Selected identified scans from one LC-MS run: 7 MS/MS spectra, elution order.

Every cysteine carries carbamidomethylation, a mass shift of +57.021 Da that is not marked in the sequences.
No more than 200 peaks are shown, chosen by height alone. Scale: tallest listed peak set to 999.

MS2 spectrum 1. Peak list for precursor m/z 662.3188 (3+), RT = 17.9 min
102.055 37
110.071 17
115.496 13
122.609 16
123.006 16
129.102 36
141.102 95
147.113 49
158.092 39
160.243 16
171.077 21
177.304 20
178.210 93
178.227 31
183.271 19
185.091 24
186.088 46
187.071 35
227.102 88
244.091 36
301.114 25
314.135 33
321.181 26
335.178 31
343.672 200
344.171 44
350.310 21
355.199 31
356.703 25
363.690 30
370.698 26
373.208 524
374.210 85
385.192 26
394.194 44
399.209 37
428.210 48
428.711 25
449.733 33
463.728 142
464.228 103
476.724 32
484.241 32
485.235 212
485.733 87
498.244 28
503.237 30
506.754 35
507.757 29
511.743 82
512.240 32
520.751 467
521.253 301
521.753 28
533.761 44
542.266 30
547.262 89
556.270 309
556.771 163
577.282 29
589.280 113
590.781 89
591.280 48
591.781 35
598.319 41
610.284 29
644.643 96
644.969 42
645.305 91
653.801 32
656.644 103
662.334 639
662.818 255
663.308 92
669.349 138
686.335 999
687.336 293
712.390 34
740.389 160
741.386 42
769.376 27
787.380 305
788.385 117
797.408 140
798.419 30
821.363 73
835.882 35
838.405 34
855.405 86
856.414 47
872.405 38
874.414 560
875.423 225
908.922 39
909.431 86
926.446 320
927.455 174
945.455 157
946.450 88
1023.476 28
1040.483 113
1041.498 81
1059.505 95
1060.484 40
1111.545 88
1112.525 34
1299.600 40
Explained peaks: 147.113 (y1 +K), 373.208 (y3 +PE), 589.280 (y5 +SE), 686.335 (y6 +P), 343.672 (y6^2), 787.380 (y7 +T), 394.194 (y7^2), 874.414 (y8 +S), 945.455 (y9 +A), 1059.505 (y10 +N), 908.922 (y17^2), 669.349 (b6), 335.178 (b6^2), 740.389 (b7 +A), 370.698 (b7^2), 797.408 (b8 +G), 399.209 (b8^2), 926.446 (b9 +E), 463.728 (b9^2), 1040.483 (b10 +N), 520.751 (b10^2), 1111.545 (b11 +A), 556.270 (b11^2), 1299.600 (b13 +ST), 855.405 (b17^2), 129.102 (y1-H2O), 355.199 (y3-H2O), 484.241 (y4-H2O), 769.376 (y7-H2O), 385.192 (y7-H2O^2), 909.431 (b9-NH3), 1023.476 (b10-NH3), 511.743 (b10-H2O^2), 547.262 (b11-H2O^2), 590.781 (b12-H2O^2), 141.102 (a2), 712.390 (a7), 656.644 (p-NH3^3), 158.092 (int NA-CO), 185.091 (int PS), 186.088 (int NA), 187.071 (int GE), 227.102 (int EP), 244.091 (int EN), 301.114 (int GEN), 314.135 (int PSE), 598.319 (int PARLC), 102.055 (E immonium), 344.171 (y6^2 iso1), 374.210 (y3 iso1), 464.228 (b9^2 iso1), 512.240 (b10-H2O^2 iso1), 521.253 (b10^2 iso1), 521.753 (b10^2 iso2), 556.771 (b11^2 iso1), 591.280 (b12-H2O^2 iso1), 591.781 (b12-H2O^2 iso2), 687.336 (y6 iso1), 741.386 (b7 iso1), 788.385 (y7 iso1), 798.419 (b8 iso1), 875.423 (y8 iso1), 927.455 (b9 iso1), 946.450 (y9 iso1), 1041.498 (b10 iso1)
Best hit: APARLCAGENASTPSEPEK
Estimated confidence: firm
Mass error: +1.3 ppm
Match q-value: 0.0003

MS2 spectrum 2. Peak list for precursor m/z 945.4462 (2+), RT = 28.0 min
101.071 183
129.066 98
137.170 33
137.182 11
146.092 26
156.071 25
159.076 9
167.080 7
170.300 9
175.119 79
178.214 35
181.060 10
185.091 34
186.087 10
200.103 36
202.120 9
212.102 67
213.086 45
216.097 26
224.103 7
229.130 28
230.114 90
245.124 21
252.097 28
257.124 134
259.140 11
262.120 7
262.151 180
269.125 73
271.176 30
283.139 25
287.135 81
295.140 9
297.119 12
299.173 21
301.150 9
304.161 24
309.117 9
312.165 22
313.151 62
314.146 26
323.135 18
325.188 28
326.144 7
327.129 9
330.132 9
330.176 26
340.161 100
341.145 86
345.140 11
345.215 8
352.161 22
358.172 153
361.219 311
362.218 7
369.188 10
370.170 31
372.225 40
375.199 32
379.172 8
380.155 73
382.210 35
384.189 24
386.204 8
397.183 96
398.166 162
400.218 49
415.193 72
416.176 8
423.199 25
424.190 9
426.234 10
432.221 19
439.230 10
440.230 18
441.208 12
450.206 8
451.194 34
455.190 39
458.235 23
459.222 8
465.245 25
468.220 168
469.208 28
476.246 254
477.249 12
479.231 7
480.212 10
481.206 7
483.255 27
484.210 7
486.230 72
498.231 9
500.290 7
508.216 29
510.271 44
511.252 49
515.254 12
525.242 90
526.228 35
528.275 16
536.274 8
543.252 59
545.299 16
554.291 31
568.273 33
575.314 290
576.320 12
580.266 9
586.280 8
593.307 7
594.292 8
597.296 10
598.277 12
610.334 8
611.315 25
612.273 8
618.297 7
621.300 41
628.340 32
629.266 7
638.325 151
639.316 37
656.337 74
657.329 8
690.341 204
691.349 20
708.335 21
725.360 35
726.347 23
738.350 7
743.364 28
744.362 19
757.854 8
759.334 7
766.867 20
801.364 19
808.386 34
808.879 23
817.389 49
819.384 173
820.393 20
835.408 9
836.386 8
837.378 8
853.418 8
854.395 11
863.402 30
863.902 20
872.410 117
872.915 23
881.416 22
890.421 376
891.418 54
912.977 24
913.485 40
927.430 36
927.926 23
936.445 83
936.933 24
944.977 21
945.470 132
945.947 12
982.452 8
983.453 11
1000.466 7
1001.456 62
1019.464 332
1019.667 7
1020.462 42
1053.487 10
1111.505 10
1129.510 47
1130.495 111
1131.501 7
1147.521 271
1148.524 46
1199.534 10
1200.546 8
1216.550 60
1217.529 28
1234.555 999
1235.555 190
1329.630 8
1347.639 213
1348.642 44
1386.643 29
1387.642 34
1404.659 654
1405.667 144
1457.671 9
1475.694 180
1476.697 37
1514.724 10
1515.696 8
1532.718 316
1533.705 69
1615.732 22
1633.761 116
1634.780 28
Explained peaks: 175.119 (y1 +R), 262.151 (y2 +S), 361.219 (y3 +V), 476.246 (y4 +D), 575.314 (y5 +V), 690.341 (y6 +D), 819.384 (y7 +E), 890.421 (y8 +A), 1019.464 (y9 +E), 1147.521 (y10 +Q), 1234.555 (y11 +S), 1347.639 (y12 +L), 1404.659 (y13 +G), 1475.694 (y14 +A), 738.350 (y14^2), 1532.718 (y15 +G), 766.867 (y15^2), 1633.761 (y16 +T), 817.389 (y16^2), 881.416 (y17^2 +Q), 129.066 (b2 +GA), 257.124 (b3 +Q), 358.172 (b4 +T), 415.193 (b5 +G), 486.230 (b6 +A), 543.252 (b7 +G), 656.337 (b8 +L), 743.364 (b9 +S), 1000.466 (b11 +QE), 245.124 (y2-NH3), 458.235 (y4-H2O), 459.222 (y4-NH3), 872.410 (y8-H2O), 1001.456 (y9-H2O), 1129.510 (y10-H2O), 1130.495 (y10-NH3), 1216.550 (y11-H2O), 1217.529 (y11-NH3), 1329.630 (y12-H2O), 1386.643 (y13-H2O), 1387.642 (y13-NH3), 1515.696 (y15-NH3), 757.854 (y15-H2O^2), 808.386 (y16-H2O^2), 340.161 (b4-H2O), 341.145 (b4-NH3), 397.183 (b5-H2O), 398.166 (b5-NH3), 468.220 (b6-H2O), 469.208 (b6-NH3), 525.242 (b7-H2O), 526.228 (b7-NH3), 638.325 (b8-H2O), 725.360 (b9-H2O), 726.347 (b9-NH3), 853.418 (b10-H2O), 854.395 (b10-NH3), 982.452 (b11-H2O), 1053.487 (b12-H2O), 101.071 (a2), 229.130 (a3), 330.176 (a4), 515.254 (a7), 628.340 (a8), 936.445 (p-H2O^2), 936.933 (p-NH3^2), 159.076 (int TG), 186.087 (int GAG), 200.103 (int AQ), 202.120 (int QT-CO), 212.102 (int QT-H2O), 216.097 (int SQ), 230.114 (int QT), 269.125 (int QTG-H2O), 283.139 (int AQT-H2O), 287.135 (int QTG), 299.173 (int GAGL), 301.150 (int AQT), 327.129 (int SQE-H2O), 330.132 (int EAE), 345.140 (int SQE), 386.204 (int GLSQ), 416.176 (int SQEA), 362.218 (y3 iso1), 477.249 (y4 iso1), 576.320 (y5 iso1), 657.329 (b8 iso1), 691.349 (y6 iso1), 744.362 (b9 iso1), 808.879 (y16-H2O^2 iso1), 820.393 (y7 iso1), 891.418 (y8 iso1), 1020.462 (y9 iso1), 1131.501 (y10-NH3 iso1), 1148.524 (y10 iso1), 1235.555 (y11 iso1), 1348.642 (y12 iso1), 1405.667 (y13 iso1), 1476.697 (y14 iso1), 1533.705 (y15 iso1), 1634.780 (y16 iso1)
Best hit: GAQTGAGLSQEAEDVDVSR
Estimated confidence: firm
Mass error: +0.8 ppm
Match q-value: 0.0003

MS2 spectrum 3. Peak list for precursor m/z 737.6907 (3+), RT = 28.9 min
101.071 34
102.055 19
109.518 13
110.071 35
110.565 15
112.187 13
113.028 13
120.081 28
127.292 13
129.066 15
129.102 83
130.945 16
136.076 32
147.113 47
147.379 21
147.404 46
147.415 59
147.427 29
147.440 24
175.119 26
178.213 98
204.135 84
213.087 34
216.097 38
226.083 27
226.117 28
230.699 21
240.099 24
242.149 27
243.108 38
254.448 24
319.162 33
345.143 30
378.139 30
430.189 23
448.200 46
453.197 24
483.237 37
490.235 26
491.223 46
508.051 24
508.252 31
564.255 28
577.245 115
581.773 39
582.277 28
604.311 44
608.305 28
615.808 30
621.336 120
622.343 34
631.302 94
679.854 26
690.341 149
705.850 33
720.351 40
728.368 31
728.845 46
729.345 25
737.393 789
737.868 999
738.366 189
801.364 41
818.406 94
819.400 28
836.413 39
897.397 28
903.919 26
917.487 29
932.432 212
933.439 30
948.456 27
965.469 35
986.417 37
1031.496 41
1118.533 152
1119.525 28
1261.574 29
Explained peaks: 147.113 (y1 +K), 204.135 (y2 +G), 319.162 (y3 +D), 448.200 (y4 +E), 577.245 (y5 +E), 932.432 (y8 +NQL), 1031.496 (y9 +V), 1118.533 (y10 +S), 508.252 (b4), 621.336 (b5 +L), 965.469 (b8 +SQE), 483.237 (b8^2), 129.102 (y1-H2O), 430.189 (y4-H2O), 801.364 (y7-NH3), 378.139 (b3-NH3), 491.223 (b4-NH3), 604.311 (b5-NH3), 819.400 (b7-NH3), 581.773 (b10-H2O^2), 101.071 (a1), 216.097 (int SQ), 242.149 (int QL), 243.108 (int NQ), 345.143 (int SQE), 102.055 (E immonium), 110.071 (H immonium), 582.277 (b10-H2O^2 iso1), 622.343 (b5 iso1), 933.439 (y8 iso1), 1119.525 (y10 iso1)
Best hit: QHELLSQEQSVNQLEEDGK
Estimated confidence: firm
Mass error: +2.3 ppm
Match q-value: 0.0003

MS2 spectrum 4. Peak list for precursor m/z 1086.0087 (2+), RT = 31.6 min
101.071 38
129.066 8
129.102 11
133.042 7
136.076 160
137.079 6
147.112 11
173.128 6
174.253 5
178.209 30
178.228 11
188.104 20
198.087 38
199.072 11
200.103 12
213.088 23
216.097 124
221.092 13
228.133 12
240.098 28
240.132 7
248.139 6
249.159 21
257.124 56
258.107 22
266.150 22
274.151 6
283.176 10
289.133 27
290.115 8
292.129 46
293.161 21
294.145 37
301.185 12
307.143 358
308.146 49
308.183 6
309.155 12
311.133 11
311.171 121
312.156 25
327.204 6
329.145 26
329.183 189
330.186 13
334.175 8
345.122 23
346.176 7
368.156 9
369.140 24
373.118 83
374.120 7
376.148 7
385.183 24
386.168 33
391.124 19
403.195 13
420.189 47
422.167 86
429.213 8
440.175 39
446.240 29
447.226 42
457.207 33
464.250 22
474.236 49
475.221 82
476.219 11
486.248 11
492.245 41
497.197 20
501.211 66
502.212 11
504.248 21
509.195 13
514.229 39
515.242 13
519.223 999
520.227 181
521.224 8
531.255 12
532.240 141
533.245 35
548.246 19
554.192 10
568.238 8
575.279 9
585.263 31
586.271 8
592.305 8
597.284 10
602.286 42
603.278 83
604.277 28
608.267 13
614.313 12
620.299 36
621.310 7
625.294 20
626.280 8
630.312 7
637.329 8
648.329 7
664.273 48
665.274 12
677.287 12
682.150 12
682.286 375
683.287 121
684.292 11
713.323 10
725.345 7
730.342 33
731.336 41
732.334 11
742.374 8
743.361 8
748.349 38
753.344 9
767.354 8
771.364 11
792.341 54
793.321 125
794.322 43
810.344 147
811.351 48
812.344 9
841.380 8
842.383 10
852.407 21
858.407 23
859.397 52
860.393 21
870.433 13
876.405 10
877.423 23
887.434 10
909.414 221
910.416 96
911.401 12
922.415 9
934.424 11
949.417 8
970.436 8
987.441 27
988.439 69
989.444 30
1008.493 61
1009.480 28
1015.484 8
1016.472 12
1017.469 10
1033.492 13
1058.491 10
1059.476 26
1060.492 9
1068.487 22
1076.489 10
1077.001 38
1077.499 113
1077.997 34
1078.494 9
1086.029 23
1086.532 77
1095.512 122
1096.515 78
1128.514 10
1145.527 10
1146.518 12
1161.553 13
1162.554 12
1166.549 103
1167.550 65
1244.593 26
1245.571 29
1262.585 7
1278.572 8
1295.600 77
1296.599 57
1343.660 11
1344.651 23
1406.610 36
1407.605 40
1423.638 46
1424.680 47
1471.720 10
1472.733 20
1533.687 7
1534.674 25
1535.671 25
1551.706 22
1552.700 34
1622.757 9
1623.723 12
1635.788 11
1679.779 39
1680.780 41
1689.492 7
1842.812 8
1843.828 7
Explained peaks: 147.112 (y1 +K), 307.143 (y2 +C), 422.167 (y3 +D), 519.223 (y4 +P), 682.286 (y5 +Y), 810.344 (y6 +Q), 909.414 (y7 +V), 1008.493 (y8 +V), 1095.512 (y9 +S), 1166.549 (y10 +A), 1295.600 (y11 +E), 1423.638 (y12 +Q), 1551.706 (y13 +Q), 1622.757 (y14 +A), 1679.779 (y15 +G), 1842.812 (y16 +Y), 216.097 (b2 +QS), 329.183 (b3 +L), 492.245 (b4 +Y), 620.299 (b6 +GA), 1076.489 (b10), 1262.585 (b12 +SV), 129.102 (y1-H2O), 289.133 (y2-H2O), 290.115 (y2-NH3), 501.211 (y4-H2O), 664.273 (y5-H2O), 792.341 (y6-H2O), 793.321 (y6-NH3), 1278.572 (y11-NH3), 1406.610 (y12-NH3), 1533.687 (y13-H2O), 1534.674 (y13-NH3), 767.354 (y13-H2O^2), 198.087 (b2-H2O), 199.072 (b2-NH3), 311.171 (b3-H2O), 312.156 (b3-NH3), 474.236 (b4-H2O), 475.221 (b4-NH3), 531.255 (b5-H2O), 532.240 (b5-NH3), 602.286 (b6-H2O), 603.278 (b6-NH3), 730.342 (b7-H2O), 731.336 (b7-NH3), 858.407 (b8-H2O), 859.397 (b8-NH3), 987.441 (b9-H2O), 988.439 (b9-NH3), 1058.491 (b10-H2O), 1059.476 (b10-NH3), 1145.527 (b11-H2O), 1146.518 (b11-NH3), 1244.593 (b12-H2O), 1245.571 (b12-NH3), 1343.660 (b13-H2O), 1344.651 (b13-NH3), 1471.720 (b14-H2O), 101.071 (a1), 188.104 (a2), 301.185 (a3), 464.250 (a4), 592.305 (a6), 1077.001 (p-H2O^2), 1077.499 (p-NH3^2), 129.066 (int GA), 200.103 (int AQ), 213.088 (int PD), 221.092 (int YG), 228.133 (int VQ), 240.098 (int QE-H2O), 257.124 (int QQ), 258.107 (int QE), 292.129 (int QY), 311.133 (int QEA-H2O), 327.204 (int VVQ), 329.145 (int QEA), 334.175 (int LYG), 368.156 (int QQE-H2O), 373.118 (int PDC), 376.148 (int YPD), 385.183 (int GAQQ), 386.168 (int QQE), 420.189 (int YGAQ), 457.207 (int AQQE), 133.042 (C(cam) immonium), 136.076 (Y immonium), 137.079 (Y immonium iso1), 308.146 (y2 iso1), 330.186 (b3 iso1), 374.120 (int PDC iso1), 476.219 (b4-NH3 iso1), 502.212 (y4-H2O iso1), 520.227 (y4 iso1), 521.224 (y4 iso2), 533.245 (b5-NH3 iso1), 604.277 (b6-NH3 iso1), 621.310 (b6 iso1), 665.274 (y5-H2O iso1), 683.287 (y5 iso1), 684.292 (y5 iso2), 732.334 (b7-NH3 iso1), 794.322 (y6-NH3 iso1), 811.351 (y6 iso1), 812.344 (y6 iso2), 860.393 (b8-NH3 iso1), 910.416 (y7 iso1), 989.444 (b9-NH3 iso1), 1009.480 (y8 iso1), 1060.492 (b10-NH3 iso1), 1077.997 (p-NH3^2 iso1), 1078.494 (p-NH3^2 iso2), 1096.515 (y9 iso1), 1167.550 (y10 iso1), 1296.599 (y11 iso1), 1407.605 (y12-NH3 iso1), 1535.671 (y13-NH3 iso1), 1552.700 (y13 iso1), 1680.780 (y15 iso1), 1843.828 (y16 iso1)
Best hit: QSLYGAQQEASVVQYPDCK
Estimated confidence: firm
Mass error: +1.3 ppm
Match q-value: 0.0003

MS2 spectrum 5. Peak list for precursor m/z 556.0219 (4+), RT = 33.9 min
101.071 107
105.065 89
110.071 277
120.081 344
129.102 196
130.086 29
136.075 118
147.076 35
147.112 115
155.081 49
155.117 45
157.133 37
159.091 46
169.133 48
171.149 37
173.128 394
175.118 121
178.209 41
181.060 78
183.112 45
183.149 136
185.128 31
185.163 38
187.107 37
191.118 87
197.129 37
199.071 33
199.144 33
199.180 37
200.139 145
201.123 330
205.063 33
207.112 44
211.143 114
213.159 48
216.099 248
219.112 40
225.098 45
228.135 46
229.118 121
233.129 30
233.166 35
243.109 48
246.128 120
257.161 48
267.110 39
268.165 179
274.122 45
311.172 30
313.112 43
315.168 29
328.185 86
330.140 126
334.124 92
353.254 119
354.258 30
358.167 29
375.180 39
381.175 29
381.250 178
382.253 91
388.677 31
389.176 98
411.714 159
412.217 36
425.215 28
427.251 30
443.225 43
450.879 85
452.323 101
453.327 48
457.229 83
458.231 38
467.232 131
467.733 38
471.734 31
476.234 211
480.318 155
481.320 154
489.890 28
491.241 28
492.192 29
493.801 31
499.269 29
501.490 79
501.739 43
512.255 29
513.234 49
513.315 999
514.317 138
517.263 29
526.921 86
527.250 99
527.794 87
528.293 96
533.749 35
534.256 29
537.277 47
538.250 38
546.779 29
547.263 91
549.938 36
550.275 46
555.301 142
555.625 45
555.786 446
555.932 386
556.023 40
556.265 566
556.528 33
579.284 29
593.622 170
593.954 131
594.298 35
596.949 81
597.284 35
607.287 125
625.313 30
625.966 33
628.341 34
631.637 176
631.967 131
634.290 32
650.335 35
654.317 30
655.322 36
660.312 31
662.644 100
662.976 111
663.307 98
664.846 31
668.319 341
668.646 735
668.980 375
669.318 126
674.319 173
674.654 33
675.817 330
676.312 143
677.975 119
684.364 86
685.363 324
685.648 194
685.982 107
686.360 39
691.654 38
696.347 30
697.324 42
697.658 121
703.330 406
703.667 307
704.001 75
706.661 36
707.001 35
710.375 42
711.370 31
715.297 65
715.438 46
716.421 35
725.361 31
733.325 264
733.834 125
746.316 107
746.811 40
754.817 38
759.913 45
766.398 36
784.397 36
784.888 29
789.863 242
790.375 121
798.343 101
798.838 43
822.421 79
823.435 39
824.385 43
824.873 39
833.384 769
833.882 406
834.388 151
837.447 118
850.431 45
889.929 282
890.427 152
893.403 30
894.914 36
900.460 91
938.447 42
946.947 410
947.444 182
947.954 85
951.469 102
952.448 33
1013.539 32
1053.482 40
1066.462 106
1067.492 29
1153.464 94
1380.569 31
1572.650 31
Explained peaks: 175.118 (y1 +R), 513.315 (y4 +PLQ), 257.161 (y4^2), 628.341 (y5 +D), 685.363 (y6 +G), 822.421 (y7 +H), 411.714 (y7^2), 951.469 (y8 +E), 476.234 (y8^2), 533.749 (y9^2 +D), 607.287 (y10^2 +F), 675.817 (y11^2 +H), 450.879 (y11^3), 733.325 (y12^2 +D), 789.863 (y13^2 +L), 526.921 (y13^3), 833.384 (y14^2 +S), 889.929 (y15^2 +L), 593.622 (y15^3), 946.947 (y16^2 +N), 631.637 (y16^3), 674.319 (y17^3 +Q), 703.330 (y18^3 +S), 201.123 (b2 +LS), 443.225 (b4 +QN), 467.232 (y8-H2O^2), 824.385 (y14-H2O^2), 824.873 (y14-NH3^2), 938.447 (y16-NH3^2), 183.112 (b2-H2O), 311.172 (b3-H2O), 425.215 (b4-H2O), 173.128 (a2), 556.023 (p^4), 183.149 (int PL-CO), 200.139 (int NL-CO), 211.143 (int PL), 216.099 (int SQ), 228.135 (int NL), 229.118 (int LD), 243.109 (int QN), 267.110 (int EH), 315.168 (int NLS), 330.140 (int SQN), 101.071 (Q immonium), 110.071 (H immonium), 120.081 (F immonium), 412.217 (y7^2 iso1), 467.733 (y8-H2O^2 iso1), 514.317 (y4 iso1), 527.250 (y13^3 iso1), 534.256 (y9^2 iso1), 593.954 (y15^3 iso1), 594.298 (y15^3 iso2), 631.967 (y16^3 iso1), 674.654 (y17^3 iso1), 676.312 (y11^2 iso1), 686.360 (y6 iso1), 703.667 (y18^3 iso1), 704.001 (y18^3 iso2), 733.834 (y12^2 iso1), 790.375 (y13^2 iso1), 823.435 (y7 iso1), 833.882 (y14^2 iso1), 834.388 (y14^2 iso2), 890.427 (y15^2 iso1), 947.444 (y16^2 iso1), 947.954 (y16^2 iso2)
Best hit: LSQNLSLDHFDEHGDPLQR
Estimated confidence: firm
Mass error: +1.1 ppm
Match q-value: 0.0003

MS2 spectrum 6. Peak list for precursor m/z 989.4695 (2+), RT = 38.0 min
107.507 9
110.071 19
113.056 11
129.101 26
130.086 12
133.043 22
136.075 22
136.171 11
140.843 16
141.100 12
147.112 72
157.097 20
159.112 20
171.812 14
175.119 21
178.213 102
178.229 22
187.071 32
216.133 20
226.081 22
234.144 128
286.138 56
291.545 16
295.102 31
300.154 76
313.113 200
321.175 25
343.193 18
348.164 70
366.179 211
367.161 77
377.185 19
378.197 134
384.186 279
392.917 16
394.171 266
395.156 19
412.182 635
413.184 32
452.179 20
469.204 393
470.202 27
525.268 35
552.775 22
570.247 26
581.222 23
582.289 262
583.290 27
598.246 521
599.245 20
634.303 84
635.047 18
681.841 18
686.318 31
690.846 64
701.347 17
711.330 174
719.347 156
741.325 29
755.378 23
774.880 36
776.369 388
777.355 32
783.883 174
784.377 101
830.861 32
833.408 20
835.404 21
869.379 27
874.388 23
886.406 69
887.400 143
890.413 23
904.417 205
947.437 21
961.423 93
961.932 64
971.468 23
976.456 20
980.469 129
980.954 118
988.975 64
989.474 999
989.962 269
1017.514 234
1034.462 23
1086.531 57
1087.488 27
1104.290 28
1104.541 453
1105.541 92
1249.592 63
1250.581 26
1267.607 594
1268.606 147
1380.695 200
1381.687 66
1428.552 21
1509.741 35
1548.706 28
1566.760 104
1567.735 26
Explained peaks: 147.112 (y1 +K), 234.144 (y2 +S), 321.175 (y3 +S), 378.197 (y4 +G), 525.268 (y5 +F), 582.289 (y6 +G), 719.347 (y7 +H), 776.369 (y8 +G), 904.417 (y9 +Q), 1017.514 (y10 +L), 1104.541 (y11 +S), 552.775 (y11^2), 1267.607 (y12 +Y), 634.303 (y12^2), 1380.695 (y13 +I), 690.846 (y13^2), 1509.741 (y14 +E), 755.378 (y14^2), 1566.760 (y15 +G), 783.883 (y15^2), 833.408 (y16^2 +V), 226.081 (b2 +[-17.0265]-QN), 313.113 (b3 +S), 412.182 (b4 +V), 469.204 (b5 +G), 598.246 (b6 +E), 711.330 (b7 +I), 874.388 (b8 +Y), 961.423 (b9 +S), 129.101 (y1-H2O), 130.086 (y1-NH3), 216.133 (y2-H2O), 701.347 (y7-H2O), 886.406 (y9-H2O), 887.400 (y9-NH3), 1086.531 (y11-H2O), 1249.592 (y12-H2O), 681.841 (y13-H2O^2), 774.880 (y15-H2O^2), 295.102 (b3-H2O), 394.171 (b4-H2O), 395.156 (b4-NH3), 452.179 (b5-NH3), 581.222 (b6-NH3), 384.186 (a4), 570.247 (a6), 980.469 (p-H2O^2), 980.954 (p-NH3^2), 989.474 (p^2), 157.097 (int VG), 187.071 (int GE), 286.138 (int VGE), 300.154 (int GEI), 110.071 (H immonium), 136.075 (Y immonium), 413.184 (b4 iso1), 470.202 (b5 iso1), 583.290 (y6 iso1), 599.245 (b6 iso1), 784.377 (y15^2 iso1), 989.962 (p^2 iso1), 1105.541 (y11 iso1), 1250.581 (y12-H2O iso1), 1268.606 (y12 iso1), 1381.687 (y13 iso1)
Best hit: [-17.0265]-QNSVGEIYSLQGHGFGSSK
Estimated confidence: firm
Mass error: +0.8 ppm
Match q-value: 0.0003

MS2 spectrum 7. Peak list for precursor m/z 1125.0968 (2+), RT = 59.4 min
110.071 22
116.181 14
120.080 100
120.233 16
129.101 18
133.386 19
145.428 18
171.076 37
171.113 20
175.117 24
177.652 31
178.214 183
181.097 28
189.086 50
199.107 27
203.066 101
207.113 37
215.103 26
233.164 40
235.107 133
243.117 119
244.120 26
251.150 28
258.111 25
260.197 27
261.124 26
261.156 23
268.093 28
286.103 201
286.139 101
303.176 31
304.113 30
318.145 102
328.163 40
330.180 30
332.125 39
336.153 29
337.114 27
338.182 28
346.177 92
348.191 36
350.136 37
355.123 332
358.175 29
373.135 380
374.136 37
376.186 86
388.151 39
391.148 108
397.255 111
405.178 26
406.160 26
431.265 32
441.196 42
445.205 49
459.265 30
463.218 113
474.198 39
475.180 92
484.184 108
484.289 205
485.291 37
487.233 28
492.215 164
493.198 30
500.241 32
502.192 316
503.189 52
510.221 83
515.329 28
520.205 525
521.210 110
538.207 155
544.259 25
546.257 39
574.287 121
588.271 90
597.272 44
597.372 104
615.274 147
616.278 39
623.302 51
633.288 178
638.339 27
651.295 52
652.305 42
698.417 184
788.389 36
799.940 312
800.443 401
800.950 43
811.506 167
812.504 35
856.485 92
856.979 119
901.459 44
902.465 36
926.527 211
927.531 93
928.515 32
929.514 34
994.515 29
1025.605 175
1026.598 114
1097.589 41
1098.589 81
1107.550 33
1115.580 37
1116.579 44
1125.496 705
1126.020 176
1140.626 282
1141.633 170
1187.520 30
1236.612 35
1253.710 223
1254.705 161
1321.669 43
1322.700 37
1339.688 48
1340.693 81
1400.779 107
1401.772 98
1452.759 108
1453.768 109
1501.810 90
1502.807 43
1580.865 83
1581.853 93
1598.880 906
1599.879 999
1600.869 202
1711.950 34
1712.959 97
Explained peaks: 260.197 (y2 +IK), 397.255 (y3 +H), 484.289 (y4 +S), 597.372 (y5 +I), 698.417 (y6 +T), 811.506 (y7 +L), 926.527 (y8 +D), 1025.605 (y9 +V), 1140.626 (y10 +D), 1253.710 (y11 +L), 1400.779 (y12 +F), 1501.810 (y13 +T), 1598.880 (y14 +P), 799.940 (y14^2), 1711.950 (y15 +L), 856.485 (y15^2), 203.066 (b2 +DS), 304.113 (b3 +T), 391.148 (b4 +S), 538.207 (b5 +F), 651.295 (b6 +L), 129.101 (y1-H2O), 1580.865 (y14-H2O), 1581.853 (y14-NH3), 286.103 (b3-H2O), 373.135 (b4-H2O), 520.205 (b5-H2O), 633.288 (b6-H2O), 510.221 (a5), 623.302 (a6), 1116.579 (p-NH3^2), 171.076 (int ST-H2O), 171.113 (int PT-CO), 181.097 (int PT-H2O), 189.086 (int ST), 199.107 (int PT), 207.113 (int SF-CO), 215.103 (int DV), 233.164 (int FL-CO), 235.107 (int SF), 251.150 (int HI), 261.156 (int FL), 318.145 (int TSF-H2O), 328.163 (int PTF-H2O), 330.180 (int SFL-H2O), 336.153 (int TSF), 338.182 (int ISH), 346.177 (int PTF), 348.191 (int SFL), 376.186 (int FLD), 459.265 (int FLPT), 574.287 (int PTFLD), 110.071 (H immonium), 120.080 (F immonium), 374.136 (b4-H2O iso1), 485.291 (y4 iso1), 521.210 (b5-H2O iso1), 652.305 (b6 iso1), 800.443 (y14^2 iso1), 800.950 (y14^2 iso2), 812.504 (y7 iso1), 856.979 (y15^2 iso1), 927.531 (y8 iso1), 1026.598 (y9 iso1), 1141.633 (y10 iso1), 1254.705 (y11 iso1), 1401.772 (y12 iso1), 1502.807 (y13 iso1), 1599.879 (y14 iso1), 1600.869 (y14 iso2)
Best hit: DSTSFLPTFLDVDLTISHIK
Estimated confidence: good
Mass error: +7.3 ppm
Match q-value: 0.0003

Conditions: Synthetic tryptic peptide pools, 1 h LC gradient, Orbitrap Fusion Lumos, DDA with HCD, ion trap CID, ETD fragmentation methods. Sample details: run type: standard; material: synthetic tryptic peptide pool. The fragments were produced by HCD. Source: synthetic peptides.